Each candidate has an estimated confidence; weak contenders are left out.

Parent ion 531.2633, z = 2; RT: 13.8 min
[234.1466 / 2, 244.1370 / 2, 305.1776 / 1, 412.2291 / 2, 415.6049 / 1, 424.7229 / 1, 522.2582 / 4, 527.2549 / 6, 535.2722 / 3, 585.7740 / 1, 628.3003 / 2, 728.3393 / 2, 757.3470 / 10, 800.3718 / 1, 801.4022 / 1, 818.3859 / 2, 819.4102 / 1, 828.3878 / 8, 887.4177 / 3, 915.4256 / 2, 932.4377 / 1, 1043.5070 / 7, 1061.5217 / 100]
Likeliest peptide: SRPADTEASK
Chance of being right: 99%
Modified residues: none
Elemental formula: C42H72N14O18
Mass error: -2.7 ppm
Explained intensity: 90%
Bonds covered: 7 of 9
Protein: DNA-binding transcriptional regulator NtrC (ntrC, A0A0H3C8A1)
Position in protein: 122-131
Taxon: Caulobacter vibrioides
Neutral mass: 1060.512 Da
Explained peaks: precursor 1061.5217 | b7 757.3470 | b8 828.3878 | b5 527.2549 | precursor-H2O++ 522.2582 | y5 535.2722 | a9 887.4177 | y8 818.3859 | b4 412.2291 | b9 915.4256 | b2 244.1370 | b6 628.3003 | y2 234.1466 | y8-H2O 800.3718 | y3 305.1776

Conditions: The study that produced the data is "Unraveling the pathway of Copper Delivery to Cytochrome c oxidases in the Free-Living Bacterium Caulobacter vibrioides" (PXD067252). The origin of the sample is Caulobacter vibrioides NA1000. Protein cleavage by trypsin. Instrument used: timsTOF Pro.